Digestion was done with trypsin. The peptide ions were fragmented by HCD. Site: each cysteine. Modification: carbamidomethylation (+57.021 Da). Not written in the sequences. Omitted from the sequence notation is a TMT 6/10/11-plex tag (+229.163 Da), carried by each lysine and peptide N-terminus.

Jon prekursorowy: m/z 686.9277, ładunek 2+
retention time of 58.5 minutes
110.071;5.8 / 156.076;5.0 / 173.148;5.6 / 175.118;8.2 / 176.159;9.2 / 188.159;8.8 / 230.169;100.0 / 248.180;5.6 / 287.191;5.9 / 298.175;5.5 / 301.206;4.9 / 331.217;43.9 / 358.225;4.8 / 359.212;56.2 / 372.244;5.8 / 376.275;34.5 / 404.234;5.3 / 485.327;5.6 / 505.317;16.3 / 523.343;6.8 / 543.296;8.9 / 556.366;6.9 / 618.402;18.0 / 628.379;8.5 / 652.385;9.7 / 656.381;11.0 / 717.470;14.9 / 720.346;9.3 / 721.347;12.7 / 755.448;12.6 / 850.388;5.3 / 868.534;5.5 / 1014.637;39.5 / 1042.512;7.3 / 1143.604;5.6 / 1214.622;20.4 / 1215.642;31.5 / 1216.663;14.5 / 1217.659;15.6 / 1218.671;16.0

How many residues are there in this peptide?
Residue count: 8.

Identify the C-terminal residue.
Lysine, symbol K.

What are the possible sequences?
EPSIVLEK (secure)

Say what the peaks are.
m/z 230.169: tag ion
m/z 359.212: b1
m/z 331.217: a1
m/z 1014.637: y7
m/z 376.275: y1
m/z 618.402: y3
m/z 505.317: y2
m/z 717.470: y4
m/z 755.448: b5
m/z 656.381: b4
m/z 543.296: b3
m/z 868.534: b6
m/z 298.175: int. PSI

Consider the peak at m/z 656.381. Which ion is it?
m/z 656.381 is assigned as b4, that is, the first 4 residues (EPSI), charge 1+.

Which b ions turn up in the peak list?
b1, b3, b4, b5 and b6.

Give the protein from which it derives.
TBC1 domain family member 13 (Tbc1d13, Q8R3D1, Mus musculus), residues 18 to 25.

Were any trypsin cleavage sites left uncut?
Zero missed sites.